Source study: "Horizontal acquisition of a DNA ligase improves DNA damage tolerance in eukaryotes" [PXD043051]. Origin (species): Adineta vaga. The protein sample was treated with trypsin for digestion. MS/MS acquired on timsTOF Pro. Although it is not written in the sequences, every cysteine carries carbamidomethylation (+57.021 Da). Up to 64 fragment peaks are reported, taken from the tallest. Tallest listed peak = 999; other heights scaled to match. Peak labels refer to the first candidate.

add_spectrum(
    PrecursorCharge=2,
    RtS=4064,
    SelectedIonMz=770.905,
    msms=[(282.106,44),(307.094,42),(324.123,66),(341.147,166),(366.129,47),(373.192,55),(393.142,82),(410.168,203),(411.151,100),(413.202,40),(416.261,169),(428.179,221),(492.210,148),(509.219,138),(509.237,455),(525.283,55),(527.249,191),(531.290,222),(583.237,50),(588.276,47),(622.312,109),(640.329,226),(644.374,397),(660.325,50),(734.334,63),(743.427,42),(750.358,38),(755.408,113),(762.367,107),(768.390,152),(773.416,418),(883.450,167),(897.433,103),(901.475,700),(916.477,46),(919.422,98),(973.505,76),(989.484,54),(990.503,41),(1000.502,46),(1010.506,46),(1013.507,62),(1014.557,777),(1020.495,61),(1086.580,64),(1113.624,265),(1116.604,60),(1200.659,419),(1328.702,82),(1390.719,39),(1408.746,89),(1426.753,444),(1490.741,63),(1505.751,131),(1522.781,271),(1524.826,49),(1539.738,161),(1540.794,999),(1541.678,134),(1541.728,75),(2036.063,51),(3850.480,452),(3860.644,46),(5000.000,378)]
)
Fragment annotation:
- y3, 416.26
- y4, 531.29
- y5, 644.37
- y6, 773.42
- y7, 901.48
- y8, 1014.56
- y9, 1113.62
- y10, 1200.66
- y12, 1426.75
- b3, 341.15
- b4, 428.18
- b5, 527.25
- b6, 640.33
- b7, 768.39
- b8, 897.43
- b9, 1010.51
- y6-H2O, 755.41
- y12-H2O, 1408.75
- b3-NH3, 324.12
- b4-H2O, 410.17
- b4-NH3, 411.15
- b5-H2O, 509.24
- precursor, 1540.79
- int(PESV), 413.20
Ranked matches:
- NPESVLQELDIQR: almost certain
Calculated mass: 1539.7893 Da | Bond coverage: 9 of 12 | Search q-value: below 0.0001 | Neutral mass: 1539.795 Da